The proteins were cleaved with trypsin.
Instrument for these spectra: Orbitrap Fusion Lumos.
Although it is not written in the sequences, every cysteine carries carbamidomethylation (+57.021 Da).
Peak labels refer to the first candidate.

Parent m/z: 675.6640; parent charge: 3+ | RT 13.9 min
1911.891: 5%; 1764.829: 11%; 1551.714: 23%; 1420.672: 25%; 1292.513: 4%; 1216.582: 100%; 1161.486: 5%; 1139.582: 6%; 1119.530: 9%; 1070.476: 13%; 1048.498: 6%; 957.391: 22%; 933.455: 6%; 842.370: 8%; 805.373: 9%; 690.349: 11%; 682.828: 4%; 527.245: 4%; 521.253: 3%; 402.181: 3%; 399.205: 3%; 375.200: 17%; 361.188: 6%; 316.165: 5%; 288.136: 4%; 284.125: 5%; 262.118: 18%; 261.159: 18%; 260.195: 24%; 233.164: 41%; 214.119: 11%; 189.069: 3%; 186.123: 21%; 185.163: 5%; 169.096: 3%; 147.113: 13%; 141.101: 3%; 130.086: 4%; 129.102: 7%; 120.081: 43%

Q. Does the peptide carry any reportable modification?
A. No modifications to list.

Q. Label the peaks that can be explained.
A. 147.113 is y1 +K | 260.195 is y2 +I | 690.349 is y5 +WED | 805.373 is y6 +D | 1048.498 is y8 +DK | 1119.530 is y9 +A | 1216.582 is y10 +P | 1420.672 is y12 +GF | 1551.714 is y13 +M | 1764.829 is y15 +NV | 1911.891 is y16 +F | 261.159 is b2 +IF | 375.200 is b3 +N | 129.102 is y1-H2O | 130.086 is y1-NH3 | 233.164 is a2 | 141.101 is int PA-CO | 169.096 is int PA | 186.123 is int NV-CO | 189.069 is int MG | 214.119 is int NV | 262.118 is int FN | 284.125 is int PAD | 288.136 is int VMG | 316.165 is int FPA | 361.188 is int FNV | 402.181 is int NVMG | 527.245 is int PADKD | 120.081 is immonium F

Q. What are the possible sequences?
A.
  IFNVMGFPADKDWEDIK | 99%

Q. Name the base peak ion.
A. The peak at m/z 1216.582 belongs to y10, i.e. the last 10 residues (PADKDWEDIK), charge 1+.